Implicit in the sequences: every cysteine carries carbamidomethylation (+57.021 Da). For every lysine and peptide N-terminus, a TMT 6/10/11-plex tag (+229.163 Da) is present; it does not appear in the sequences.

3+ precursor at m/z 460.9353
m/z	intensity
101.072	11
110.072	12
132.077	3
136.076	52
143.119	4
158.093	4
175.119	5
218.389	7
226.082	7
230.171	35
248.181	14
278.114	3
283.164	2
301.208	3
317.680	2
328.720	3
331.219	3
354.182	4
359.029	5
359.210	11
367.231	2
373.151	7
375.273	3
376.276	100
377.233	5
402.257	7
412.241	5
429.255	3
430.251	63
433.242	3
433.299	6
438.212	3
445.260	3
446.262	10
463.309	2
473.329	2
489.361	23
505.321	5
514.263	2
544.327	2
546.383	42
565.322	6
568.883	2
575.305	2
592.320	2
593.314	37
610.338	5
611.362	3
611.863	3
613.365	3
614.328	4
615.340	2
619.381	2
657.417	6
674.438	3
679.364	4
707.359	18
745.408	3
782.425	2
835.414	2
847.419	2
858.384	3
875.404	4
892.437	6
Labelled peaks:
m/z 376.28: y(1)
m/z 430.25: b(2)
m/z 136.08: Y immonium
m/z 546.38: y(3)
m/z 593.31: b(3)
m/z 230.17: tag ion
m/z 489.36: y(2)
m/z 707.36: b(4)
m/z 359.21: b(1)
m/z 101.07: Q immonium
m/z 402.26: a(2)
m/z 565.32: a(3)
m/z 657.42: y(4)-NH3
m/z 892.44: b(6)
m/z 412.24: b(2)-H2O
m/z 875.40: b(6)-NH3
m/z 679.36: a(4)
m/z 278.11: YN internal
m/z 331.22: a(1)
m/z 674.44: y(4)
m/z 575.31: b(3)-H2O
m/z 835.41: b(5)
Top hit: EAYNQGLK
Chance of being right: 0.99
Formula: C56[13C]8H103N13[15N]2O18; Intensity explained: 72%; Cleavages seen: 7 of 7; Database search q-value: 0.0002

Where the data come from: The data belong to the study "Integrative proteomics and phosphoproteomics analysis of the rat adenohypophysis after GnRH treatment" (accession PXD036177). Organism(s): Rattus norvegicus. Sample details: material: adenohypophysis; multiplexed conditions: negative control and GnRH (gonadorelin) treated. The protein sample was treated with trypsin for digestion. Mass spectrometer: Q Exactive HF. Fragmentation method: HCD.